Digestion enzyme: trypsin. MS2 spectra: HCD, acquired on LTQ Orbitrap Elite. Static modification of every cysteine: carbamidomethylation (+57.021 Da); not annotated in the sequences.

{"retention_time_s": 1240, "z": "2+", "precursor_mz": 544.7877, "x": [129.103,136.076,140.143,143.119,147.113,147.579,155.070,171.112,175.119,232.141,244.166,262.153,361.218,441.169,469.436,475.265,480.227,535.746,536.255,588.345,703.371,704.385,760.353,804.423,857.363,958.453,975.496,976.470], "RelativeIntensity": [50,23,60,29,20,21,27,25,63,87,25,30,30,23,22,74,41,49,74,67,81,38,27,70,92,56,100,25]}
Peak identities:
* 175.119 = y1 +R
* 262.153 = y2 +S
* 361.218 = y3 +V
* 475.265 = y4 +N
* 588.345 = y5 +L
* 703.371 = y6 +D
* 804.423 = y7 +T
* 975.496 = y9 +GN
* 171.112 = b2 +LG
* 958.453 = y9-NH3
* 143.119 = a2
Candidates:
  LGNTDLNVSR (99%)
Chemical formula: C44H77N15O17; Cleavages seen: 9 of 9; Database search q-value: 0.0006; Neutral mass: 1087.561 Da